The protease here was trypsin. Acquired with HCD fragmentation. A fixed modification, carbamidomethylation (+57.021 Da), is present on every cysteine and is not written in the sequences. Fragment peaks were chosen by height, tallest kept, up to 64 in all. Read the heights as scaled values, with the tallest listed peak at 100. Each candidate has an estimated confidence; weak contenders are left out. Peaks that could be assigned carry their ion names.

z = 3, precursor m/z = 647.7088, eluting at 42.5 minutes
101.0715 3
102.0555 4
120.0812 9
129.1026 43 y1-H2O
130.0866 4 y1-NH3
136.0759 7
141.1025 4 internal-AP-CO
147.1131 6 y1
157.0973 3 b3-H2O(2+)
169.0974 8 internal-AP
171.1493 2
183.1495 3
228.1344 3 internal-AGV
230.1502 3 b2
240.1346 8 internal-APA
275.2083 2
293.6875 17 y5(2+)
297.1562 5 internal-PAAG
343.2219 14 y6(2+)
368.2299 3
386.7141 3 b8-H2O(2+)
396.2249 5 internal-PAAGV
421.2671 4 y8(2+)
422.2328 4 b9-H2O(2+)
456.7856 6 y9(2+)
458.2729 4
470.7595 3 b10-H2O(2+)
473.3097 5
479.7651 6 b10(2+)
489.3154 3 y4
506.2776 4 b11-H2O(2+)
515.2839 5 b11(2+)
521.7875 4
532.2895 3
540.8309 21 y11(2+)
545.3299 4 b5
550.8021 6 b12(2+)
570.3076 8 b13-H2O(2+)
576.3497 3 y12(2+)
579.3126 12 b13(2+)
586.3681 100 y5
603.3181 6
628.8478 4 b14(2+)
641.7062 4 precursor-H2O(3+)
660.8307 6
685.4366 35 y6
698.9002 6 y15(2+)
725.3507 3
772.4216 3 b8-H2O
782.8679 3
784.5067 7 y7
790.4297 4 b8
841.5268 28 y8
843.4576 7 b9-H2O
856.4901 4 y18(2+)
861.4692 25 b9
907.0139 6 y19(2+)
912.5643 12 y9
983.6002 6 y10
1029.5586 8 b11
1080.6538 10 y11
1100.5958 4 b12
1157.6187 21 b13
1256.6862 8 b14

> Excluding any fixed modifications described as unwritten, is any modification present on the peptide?
None to report.

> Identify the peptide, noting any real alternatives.
KTTTLSGTAPAAGVVPSRVK (almost certain, 99%)

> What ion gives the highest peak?
m/z 586.3681, ion y5, the last 5 residues (PSRVK), charge 1+.

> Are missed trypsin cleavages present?
2 found, after K1 and R18.

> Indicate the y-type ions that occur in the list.
y1, y4, y5, y6, y7, y8, y9, y10, y11, y12, y15, y18 and y19.

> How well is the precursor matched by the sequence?
Taking 647.7091 as the calculated m/z, the error equals -0.5 ppm.